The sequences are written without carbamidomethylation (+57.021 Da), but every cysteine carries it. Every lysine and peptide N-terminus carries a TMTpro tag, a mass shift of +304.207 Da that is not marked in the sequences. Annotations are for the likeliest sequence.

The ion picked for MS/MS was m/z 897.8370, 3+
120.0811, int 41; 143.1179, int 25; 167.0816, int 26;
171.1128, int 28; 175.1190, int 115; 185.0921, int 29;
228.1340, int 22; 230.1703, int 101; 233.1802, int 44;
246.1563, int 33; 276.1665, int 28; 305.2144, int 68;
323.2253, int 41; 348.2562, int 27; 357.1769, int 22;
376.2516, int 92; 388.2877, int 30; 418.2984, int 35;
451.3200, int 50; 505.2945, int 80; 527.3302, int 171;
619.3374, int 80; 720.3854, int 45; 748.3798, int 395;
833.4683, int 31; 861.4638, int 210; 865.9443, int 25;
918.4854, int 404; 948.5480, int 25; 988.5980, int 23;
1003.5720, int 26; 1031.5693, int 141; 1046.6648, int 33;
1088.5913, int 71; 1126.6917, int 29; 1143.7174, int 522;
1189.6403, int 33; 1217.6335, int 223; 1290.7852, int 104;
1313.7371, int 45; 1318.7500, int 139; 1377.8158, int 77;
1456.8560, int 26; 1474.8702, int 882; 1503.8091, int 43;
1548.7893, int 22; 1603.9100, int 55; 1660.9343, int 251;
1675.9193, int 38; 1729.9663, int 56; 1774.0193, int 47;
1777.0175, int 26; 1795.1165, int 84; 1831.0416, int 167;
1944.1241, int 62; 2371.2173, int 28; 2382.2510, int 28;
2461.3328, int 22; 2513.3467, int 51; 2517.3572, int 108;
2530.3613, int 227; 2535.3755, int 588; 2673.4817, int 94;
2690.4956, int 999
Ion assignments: 120.0811 -> F immonium | 143.1179 -> internal IG-CO | 167.0816 -> internal PS-H2O | 171.1128 -> internal IG | 175.1190 -> y1 | 185.0921 -> internal PS | 228.1340 -> internal GIG | 246.1563 -> y2 | 305.2144 -> intact tag | 348.2562 -> a1 | 357.1769 -> internal NEI | 376.2516 -> b1 | 505.2945 -> b2 | 527.3302 -> y5 | 619.3374 -> b3 | 720.3854 -> a4 | 748.3798 -> b4 | 833.4683 -> a5 | 861.4638 -> b5 | 918.4854 -> b6 | 948.5480 -> internal PSFPSK | 1003.5720 -> a7 | 1031.5693 -> b7 | 1046.6648 -> y7 | 1088.5913 -> b8 | 1126.6917 -> y8-NH3 | 1143.7174 -> y8 | 1189.6403 -> a9 | 1217.6335 -> b9 | 1290.7852 -> y9 | 1377.8158 -> y10 | 1456.8560 -> y11-H2O | 1474.8702 -> y11 | 1548.7893 -> b12 | 1603.9100 -> y12 | 1660.9343 -> y13 | 1774.0193 -> y14 | 1831.0416 -> y15 | 1944.1241 -> y16
Suggested sequence: AENEIGIGEPSFPSKPAIAR
Confidence: 0.99
Calculated monoisotopic mass: 2690.4889 Da; Error: +0.1 ppm; Bond coverage: 16 of 19; Protein: Titin (TTN, A0A9F5I8Y1); Protein's organism: Python bivittatus; Measured neutral mass: 2690.489 Da; Order not fixed by the main ion series: S14-K15, P16-I18

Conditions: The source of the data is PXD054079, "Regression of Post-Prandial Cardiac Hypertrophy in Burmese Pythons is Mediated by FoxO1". The material is from Python bivittatus. Experimental condition: material: heart ventricle tissue; mixed: pooled feeding timepoints (TMT multiplex). Peptides were generated by digestion with trypsin. Analysis was carried out on Q Exactive HF-X. Where isotope peaks gave a fragment's charge, it was converted to its singly charged m/z.